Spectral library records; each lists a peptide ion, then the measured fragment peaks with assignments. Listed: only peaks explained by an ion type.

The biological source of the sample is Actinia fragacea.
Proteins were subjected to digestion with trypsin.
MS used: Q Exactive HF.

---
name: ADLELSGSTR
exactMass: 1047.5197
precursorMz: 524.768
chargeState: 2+
mz: [620.33, 507.25, 749.38, 243.13, 300.15, 420.22, 173.13, 201.12, 175.12, 187.07, 215.14, 862.46, 159.08, 229.12, 401.20, 183.11, 731.36, 429.20, 977.48, 411.19, 272.16, 276.17, 102.05, 489.24]
intensity: [100, 83, 70, 26, 26, 26, 25, 19, 18, 17, 16, 15, 10, 9, 9, 9, 8, 8, 6, 5, 5, 5, 4, 4]
label: ["y6", "y5", "y7", "internal LE", "b3", "y4", "internal LS-CO", "internal LS", "y1", "b2", "internal LE-CO", "y8", "a2", "internal DL", "a4", "internal LS-H2O", "y7-H2O", "b4", "y9", "b4-H2O", "a3", "y2", "imm E", "y5-H2O"]
Estimated probability: 0.99

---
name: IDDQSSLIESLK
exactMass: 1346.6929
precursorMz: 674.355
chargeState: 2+
mz: [876.50, 1234.61, 229.12, 1119.59, 789.47, 201.12, 476.27, 347.23, 589.35, 147.11, 344.14, 987.53, 1004.56, 702.44, 244.09, 1217.59, 129.10, 101.07, 260.20, 359.12, 458.26, 216.10, 130.09, 472.20, 231.06, 1216.60, 628.25, 1102.56, 331.12]
intensity: [100, 79, 63, 61, 57, 48, 44, 36, 32, 24, 23, 22, 21, 21, 16, 12, 12, 12, 12, 11, 11, 9, 8, 8, 8, 8, 7, 7, 6]
label: ["y8", "y11", "b2", "y10", "y7", "a2", "y4", "y3", "y5", "y1", "b3", "y9-NH3", "y9", "y6", "internal DQ", "y11-NH3", "y1-H2O", "imm Q", "y2", "internal DDQ", "y4-H2O", "internal QS", "y1-NH3", "b4", "internal DD", "y11-H2O", "b6-H2O", "y10-NH3", "internal DQS"]
Estimated probability: 0.99

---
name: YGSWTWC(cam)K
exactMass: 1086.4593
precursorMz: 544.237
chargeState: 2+
mz: [136.08, 307.14, 221.09, 924.40, 594.27, 193.10, 493.22, 159.09, 147.11, 129.10, 867.38, 780.35, 308.12, 130.09, 133.04, 246.12, 289.13, 347.12, 906.39, 288.13, 290.12, 274.12, 145.06, 432.19]
intensity: [100, 26, 22, 18, 18, 17, 14, 13, 11, 10, 10, 7, 6, 5, 5, 4, 4, 4, 3, 3, 3, 3, 2, 2]
label: ["imm Y", "y2", "b2", "y7", "y4", "a2", "y3", "imm W", "y1", "y1-H2O", "y6", "y5", "b3", "y1-NH3", "imm C(cam)", "internal SW-CO", "y2-H2O", "internal WC(cam)", "y7-H2O", "internal WT", "b3-H2O", "internal SW", "internal GS", "internal GSWT"]
Estimated probability: 0.99

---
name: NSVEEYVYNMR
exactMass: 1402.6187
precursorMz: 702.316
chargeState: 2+
mz: [1103.48, 136.08, 175.12, 845.39, 306.16, 974.43, 583.26, 289.13, 682.33, 1202.55, 301.15, 202.08, 283.14, 174.09, 104.05, 1085.47, 420.20, 229.12, 158.09, 201.12, 284.12, 358.16, 278.11, 102.05]
intensity: [100, 70, 60, 59, 55, 52, 45, 37, 34, 34, 33, 30, 30, 21, 17, 15, 15, 12, 11, 10, 9, 9, 9, 8]
label: ["y8", "imm Y", "y1", "y6", "y2", "y7", "y4", "y2-NH3", "y5", "y9", "b3", "b2", "b3-H2O", "a2", "imm M", "y8-H2O", "y3", "internal VE", "y1-NH3", "internal VE-CO", "b3-NH3", "internal VEE", "internal YN", "imm E"]
Estimated probability: 0.99